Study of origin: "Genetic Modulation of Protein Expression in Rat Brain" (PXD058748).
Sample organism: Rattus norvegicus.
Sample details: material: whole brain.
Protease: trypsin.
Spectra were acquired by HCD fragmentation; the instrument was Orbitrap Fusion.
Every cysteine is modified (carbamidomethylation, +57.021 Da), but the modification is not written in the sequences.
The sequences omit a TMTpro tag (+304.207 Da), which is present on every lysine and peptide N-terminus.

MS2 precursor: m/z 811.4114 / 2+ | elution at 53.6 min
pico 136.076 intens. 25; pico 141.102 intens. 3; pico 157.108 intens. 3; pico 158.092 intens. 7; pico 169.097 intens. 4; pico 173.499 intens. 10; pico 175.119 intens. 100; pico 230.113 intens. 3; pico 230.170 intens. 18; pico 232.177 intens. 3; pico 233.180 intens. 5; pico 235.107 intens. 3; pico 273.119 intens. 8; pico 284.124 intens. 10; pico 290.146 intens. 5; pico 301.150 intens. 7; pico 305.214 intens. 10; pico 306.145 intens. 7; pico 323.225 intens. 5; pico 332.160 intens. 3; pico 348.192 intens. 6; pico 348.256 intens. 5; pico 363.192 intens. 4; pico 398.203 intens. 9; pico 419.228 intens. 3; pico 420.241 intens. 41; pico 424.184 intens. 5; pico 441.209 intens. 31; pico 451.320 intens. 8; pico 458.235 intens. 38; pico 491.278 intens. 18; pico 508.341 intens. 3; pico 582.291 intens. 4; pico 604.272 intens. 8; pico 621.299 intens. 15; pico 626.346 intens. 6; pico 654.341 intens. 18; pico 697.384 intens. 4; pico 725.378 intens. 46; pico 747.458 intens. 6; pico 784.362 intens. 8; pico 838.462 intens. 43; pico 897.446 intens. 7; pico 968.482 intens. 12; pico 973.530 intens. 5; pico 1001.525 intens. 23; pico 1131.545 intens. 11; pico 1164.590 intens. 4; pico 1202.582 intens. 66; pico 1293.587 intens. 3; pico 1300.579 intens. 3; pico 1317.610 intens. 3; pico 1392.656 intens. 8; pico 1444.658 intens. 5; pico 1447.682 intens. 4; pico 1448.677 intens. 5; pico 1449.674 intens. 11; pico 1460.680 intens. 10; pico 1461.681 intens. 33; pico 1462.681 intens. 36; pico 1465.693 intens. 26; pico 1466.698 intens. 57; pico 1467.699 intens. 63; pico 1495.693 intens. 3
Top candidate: DAYALYYPADR (near certain)
Mods: only the fixed ones
Error: -1.6 ppm
Intensity explained: 63%
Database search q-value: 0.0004
Peak identities:
pico 136.076 intens. 25 "immonium Y"; pico 141.102 intens. 3 "int(PA-CO)"; pico 157.108 intens. 3 "y1-H2O"; pico 158.092 intens. 7 "y1-NH3"; pico 169.097 intens. 4 "int(PA)"; pico 173.499 intens. 10 "none"; pico 175.119 intens. 100 "y1"; pico 230.113 intens. 3 "none"; pico 230.170 intens. 18 "none"; pico 232.177 intens. 3 "none"; pico 233.180 intens. 5 "none"; pico 235.107 intens. 3 "int(AY)"; pico 273.119 intens. 8 "y2-NH3"; pico 284.124 intens. 10 "int(PAD)"; pico 290.146 intens. 5 "y2"; pico 301.150 intens. 7 "none"; pico 305.214 intens. 10 "cleaved tag"; pico 306.145 intens. 7 "int(AYA)"; pico 323.225 intens. 5 "none"; pico 332.160 intens. 3 "int(YPA)"; pico 348.192 intens. 6 "int(YAL)"; pico 348.256 intens. 5 "none"; pico 363.192 intens. 4 "none"; pico 398.203 intens. 9 "none"; pico 419.228 intens. 3 "int(AYAL)"; pico 420.241 intens. 41 "b1"; pico 424.184 intens. 5 "int(YYP)"; pico 441.209 intens. 31 "y4-NH3"; pico 451.320 intens. 8 "none"; pico 458.235 intens. 38 "y4"; pico 491.278 intens. 18 "b2"; pico 508.341 intens. 3 "none"; pico 582.291 intens. 4 "none"; pico 604.272 intens. 8 "y5-NH3"; pico 621.299 intens. 15 "y5"; pico 626.346 intens. 6 "a3"; pico 654.341 intens. 18 "b3"; pico 697.384 intens. 4 "a4"; pico 725.378 intens. 46 "b4"; pico 747.458 intens. 6 "none"; pico 784.362 intens. 8 "y6"; pico 838.462 intens. 43 "b5"; pico 897.446 intens. 7 "y7"; pico 968.482 intens. 12 "y8"; pico 973.530 intens. 5 "a6"; pico 1001.525 intens. 23 "b6"; pico 1131.545 intens. 11 "y9"; pico 1164.590 intens. 4 "b7"; pico 1202.582 intens. 66 "y10"; pico 1293.587 intens. 3 "none"; pico 1300.579 intens. 3 "none"; pico 1317.610 intens. 3 "none"; pico 1392.656 intens. 8 "none"; pico 1444.658 intens. 5 "none"; pico 1447.682 intens. 4 "none"; pico 1448.677 intens. 5 "none"; pico 1449.674 intens. 11 "none"; pico 1460.680 intens. 10 "none"; pico 1461.681 intens. 33 "none"; pico 1462.681 intens. 36 "none"; pico 1465.693 intens. 26 "none"; pico 1466.698 intens. 57 "none"; pico 1467.699 intens. 63 "none"; pico 1495.693 intens. 3 "none"